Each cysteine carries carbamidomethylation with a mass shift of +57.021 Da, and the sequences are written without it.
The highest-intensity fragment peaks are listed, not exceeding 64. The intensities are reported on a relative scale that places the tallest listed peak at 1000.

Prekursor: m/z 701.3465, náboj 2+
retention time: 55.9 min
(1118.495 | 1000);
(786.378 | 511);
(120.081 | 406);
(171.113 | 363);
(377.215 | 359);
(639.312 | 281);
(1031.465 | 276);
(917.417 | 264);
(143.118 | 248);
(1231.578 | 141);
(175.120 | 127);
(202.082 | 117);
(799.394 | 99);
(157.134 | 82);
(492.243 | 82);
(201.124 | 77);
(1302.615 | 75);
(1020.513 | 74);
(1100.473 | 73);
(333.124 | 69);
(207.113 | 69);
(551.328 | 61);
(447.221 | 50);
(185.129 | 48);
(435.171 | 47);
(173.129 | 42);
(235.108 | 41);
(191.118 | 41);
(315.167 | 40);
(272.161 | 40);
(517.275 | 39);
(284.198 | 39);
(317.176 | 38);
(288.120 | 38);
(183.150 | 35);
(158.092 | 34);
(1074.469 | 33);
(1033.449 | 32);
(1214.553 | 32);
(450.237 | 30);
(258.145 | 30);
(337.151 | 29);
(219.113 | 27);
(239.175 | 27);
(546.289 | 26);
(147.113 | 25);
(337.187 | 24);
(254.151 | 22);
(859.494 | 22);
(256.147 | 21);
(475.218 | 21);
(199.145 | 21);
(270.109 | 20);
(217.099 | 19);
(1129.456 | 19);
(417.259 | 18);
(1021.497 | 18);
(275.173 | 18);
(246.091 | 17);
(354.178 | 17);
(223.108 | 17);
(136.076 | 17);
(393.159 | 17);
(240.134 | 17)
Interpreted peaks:
- imm F, 120.08
- a2, 143.12
- AI-CO internal, 157.13
- y1-NH3, 158.09
- b2, 171.11
- IS-CO internal, 173.13
- y1, 175.12
- AI internal, 185.13
- IS internal, 201.12
- SN internal, 202.08
- NM internal, 246.09
- AIS-H2O internal, 254.15
- AIS internal, 272.16
- b3, 284.20
- ISN internal, 315.17
- SNM internal, 333.12
- y3, 377.22
- NMF internal, 393.16
- y4-NH3, 475.22
- y4, 492.24
- y5, 639.31
- y6, 786.38
- y7, 917.42
- y8, 1031.47
- y9, 1118.50
- y10-NH3, 1214.55
- y10, 1231.58
- y11, 1302.62
Interpretation: VAISNMFFDTTR
Estimated confidence: 0.99
Modified residues: none | Chemical formula: C62H96N16O19S | Error: +1.9 ppm | Source protein: Tryptophanase (tnaA, S5ZUW7) | Residues the ladder does not order: none

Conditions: The sample: organism: Treponema pedis; material: cell pellet. Peptides were produced with trypsin as the protease. Instrument = Q Exactive.